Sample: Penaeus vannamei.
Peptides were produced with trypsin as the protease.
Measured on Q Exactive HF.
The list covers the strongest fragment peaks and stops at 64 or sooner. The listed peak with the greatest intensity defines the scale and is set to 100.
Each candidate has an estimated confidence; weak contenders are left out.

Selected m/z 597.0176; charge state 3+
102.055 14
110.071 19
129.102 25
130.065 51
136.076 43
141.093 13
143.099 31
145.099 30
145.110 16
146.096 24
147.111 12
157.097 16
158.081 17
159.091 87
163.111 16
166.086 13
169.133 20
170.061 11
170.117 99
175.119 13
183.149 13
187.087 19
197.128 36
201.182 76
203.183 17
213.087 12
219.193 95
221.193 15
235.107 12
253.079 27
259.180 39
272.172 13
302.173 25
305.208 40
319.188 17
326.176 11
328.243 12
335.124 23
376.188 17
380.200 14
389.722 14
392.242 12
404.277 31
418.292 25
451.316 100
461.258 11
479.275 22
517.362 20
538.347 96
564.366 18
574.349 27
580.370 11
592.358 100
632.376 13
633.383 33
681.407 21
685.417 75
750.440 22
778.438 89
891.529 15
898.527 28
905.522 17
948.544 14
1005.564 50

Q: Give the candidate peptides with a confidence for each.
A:
- (itraq8)-SSLWIGGVFSK(itraq8): 99%

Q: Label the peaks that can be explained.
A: 451.316 y1 +K(itraq8), 538.347 y2 +S, 685.417 y3 +F, 898.527 y6 +GGV, 392.242 b1 +(itraq8)-S, 479.275 b2 +S, 592.358 b3 +L, 778.438 b4 +W, 891.529 b5 +I, 948.544 b6 +G, 1005.564 b7 +G, 574.349 b3-H2O, 564.366 a3, 750.440 a4, 159.091 imm. W

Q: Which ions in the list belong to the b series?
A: b1, b2, b3, b4, b5, b6 and b7.

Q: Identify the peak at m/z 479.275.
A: The ion observed at m/z 479.275 is b2. It represents the first 2 residues (SS), charge 1+.

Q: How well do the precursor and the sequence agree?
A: The expected m/z is 597.0205, making the error -4.8 ppm.

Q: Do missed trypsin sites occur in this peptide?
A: None present.